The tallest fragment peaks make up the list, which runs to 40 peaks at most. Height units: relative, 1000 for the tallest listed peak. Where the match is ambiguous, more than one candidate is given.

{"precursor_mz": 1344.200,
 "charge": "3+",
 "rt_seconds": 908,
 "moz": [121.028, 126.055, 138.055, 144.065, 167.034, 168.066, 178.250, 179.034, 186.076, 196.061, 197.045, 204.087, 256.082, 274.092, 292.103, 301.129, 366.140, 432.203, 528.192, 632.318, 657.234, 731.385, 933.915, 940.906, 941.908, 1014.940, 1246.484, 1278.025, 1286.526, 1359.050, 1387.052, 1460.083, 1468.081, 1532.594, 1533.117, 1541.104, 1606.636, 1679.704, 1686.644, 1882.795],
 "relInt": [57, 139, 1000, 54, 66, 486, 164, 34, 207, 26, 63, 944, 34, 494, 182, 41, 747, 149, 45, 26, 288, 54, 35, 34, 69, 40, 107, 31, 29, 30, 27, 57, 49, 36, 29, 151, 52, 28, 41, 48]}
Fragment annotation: no assignments
Possible sequences: not identified

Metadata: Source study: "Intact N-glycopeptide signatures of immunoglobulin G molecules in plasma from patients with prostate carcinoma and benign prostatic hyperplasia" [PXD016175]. Sampled organism(s): Homo sapiens. Sample conditions: material: blood plasma, purified IgG; clinical group: benign prostatic hyperplasia; extract: HILIC N-glycopeptide enrichment. Proteolysis was carried out with trypsin. Instrument: Orbitrap Fusion Lumos; fragmentation: HCD.